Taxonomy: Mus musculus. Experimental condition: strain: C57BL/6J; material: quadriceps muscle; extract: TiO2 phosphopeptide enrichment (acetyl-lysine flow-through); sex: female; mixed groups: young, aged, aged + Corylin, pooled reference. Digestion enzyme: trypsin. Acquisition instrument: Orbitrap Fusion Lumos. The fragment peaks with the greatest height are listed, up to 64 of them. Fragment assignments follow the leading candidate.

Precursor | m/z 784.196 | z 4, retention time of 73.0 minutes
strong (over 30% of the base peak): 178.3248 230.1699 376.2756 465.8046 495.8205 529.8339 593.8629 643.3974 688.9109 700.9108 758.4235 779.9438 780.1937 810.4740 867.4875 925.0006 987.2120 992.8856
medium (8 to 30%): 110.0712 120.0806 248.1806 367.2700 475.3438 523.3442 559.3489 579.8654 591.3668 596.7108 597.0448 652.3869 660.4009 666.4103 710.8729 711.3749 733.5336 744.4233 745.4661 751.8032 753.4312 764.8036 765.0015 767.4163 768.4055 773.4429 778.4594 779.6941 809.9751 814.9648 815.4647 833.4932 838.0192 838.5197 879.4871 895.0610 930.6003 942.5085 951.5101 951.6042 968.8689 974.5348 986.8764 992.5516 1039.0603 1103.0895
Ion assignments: 376.2756 [y1 +K(+229.16)]; 733.5336 [y2 +K(+229.16)]; 367.2700 [y2^2]; 495.8205 [y4^2 +QE]; 660.4009 [y7^2 +SLE]; 688.9109 [y8^2 +G]; 753.4312 [y9^2 +E]; 809.9751 [y10^2 +L]; 867.4875 [y11^2 +D]; 925.0006 [y12^2 +D]; 974.5348 [y13^2 +V]; 930.6003 [b4]; 465.8046 [b4^2]; 529.8339 [b5^2 +Q]; 593.8629 [b6^2 +Q]; 643.3974 [b7^2 +V]; 700.9108 [b8^2 +D]; 758.4235 [b9^2 +D]; 814.9648 [b10^2 +L]; 879.4871 [b11^2 +E]; 951.5101 [b13^2 +GS]; 744.4233 [y9-H2O^2]; 942.5085 [b13-H2O^2]; 779.6941 [precursor-H2O^4]; 779.9438 [precursor-NH3^4]; 230.1699 [intact tag]; 780.1937 [precursor-NH3^4 iso1]; 810.4740 [y10^2 iso1]; 815.4647 [b10^2 iso1]
Peptide: (+229.16)-TK(+229.16)LEQQVDDLEGSLEQEK(+229.16)K(+229.16) (very strong)
Mods: a TMT 6/10/11-plex tag on the N-terminus, a TMT 6/10/11-plex tag on K2, a TMT 6/10/11-plex tag on K18 and a TMT 6/10/11-plex tag on K19
Theoretical neutral mass: 3132.7689 Da
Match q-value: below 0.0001
Precursor neutral mass: 3132.755 Da
Residues the ladder does not order: T1-E4, L14-E15, Q16-E17